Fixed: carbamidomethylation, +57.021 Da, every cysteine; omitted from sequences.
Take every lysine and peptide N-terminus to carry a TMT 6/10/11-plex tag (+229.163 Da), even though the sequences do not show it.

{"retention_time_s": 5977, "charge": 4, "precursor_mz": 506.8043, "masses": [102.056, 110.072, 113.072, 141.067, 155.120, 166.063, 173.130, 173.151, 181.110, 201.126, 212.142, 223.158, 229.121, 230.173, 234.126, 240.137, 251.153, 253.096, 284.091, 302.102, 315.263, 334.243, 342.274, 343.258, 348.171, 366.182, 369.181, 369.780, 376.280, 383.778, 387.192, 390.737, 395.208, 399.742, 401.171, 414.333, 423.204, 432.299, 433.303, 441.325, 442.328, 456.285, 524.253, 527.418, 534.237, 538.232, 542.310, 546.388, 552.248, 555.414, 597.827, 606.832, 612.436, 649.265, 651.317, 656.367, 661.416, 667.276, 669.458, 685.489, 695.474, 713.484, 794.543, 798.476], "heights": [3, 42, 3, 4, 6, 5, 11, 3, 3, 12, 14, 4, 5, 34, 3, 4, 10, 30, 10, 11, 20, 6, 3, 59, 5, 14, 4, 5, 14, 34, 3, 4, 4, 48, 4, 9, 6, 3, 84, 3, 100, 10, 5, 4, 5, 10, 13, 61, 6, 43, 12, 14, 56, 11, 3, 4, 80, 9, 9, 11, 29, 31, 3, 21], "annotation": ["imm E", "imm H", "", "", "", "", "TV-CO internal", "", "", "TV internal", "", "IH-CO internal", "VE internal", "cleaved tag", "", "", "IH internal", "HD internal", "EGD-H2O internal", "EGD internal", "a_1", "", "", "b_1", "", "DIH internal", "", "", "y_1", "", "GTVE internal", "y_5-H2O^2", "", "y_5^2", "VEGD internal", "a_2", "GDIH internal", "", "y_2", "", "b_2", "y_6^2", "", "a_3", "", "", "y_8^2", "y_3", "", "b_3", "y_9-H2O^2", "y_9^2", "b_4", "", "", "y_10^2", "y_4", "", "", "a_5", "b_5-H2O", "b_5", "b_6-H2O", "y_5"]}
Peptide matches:
* IVLGTVEGDIHDIGK [80%]
* IVLGTVEGDLHDIGK [15%]
Leucine and isoleucine cannot be told apart here.
Precursor neutral mass: 2023.188 Da

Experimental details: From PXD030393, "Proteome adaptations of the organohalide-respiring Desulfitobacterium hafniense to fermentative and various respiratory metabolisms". Origin (species): Desulfitobacterium hafniense DCB-2. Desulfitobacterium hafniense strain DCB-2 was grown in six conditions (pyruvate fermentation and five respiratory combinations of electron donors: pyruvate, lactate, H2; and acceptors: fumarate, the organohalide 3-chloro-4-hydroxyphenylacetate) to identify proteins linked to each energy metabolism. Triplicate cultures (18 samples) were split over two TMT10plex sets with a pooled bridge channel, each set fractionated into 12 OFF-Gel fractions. The digest was prepared with trypsin. The spectra come from Orbitrap Fusion Lumos, and fragmentation was by HCD.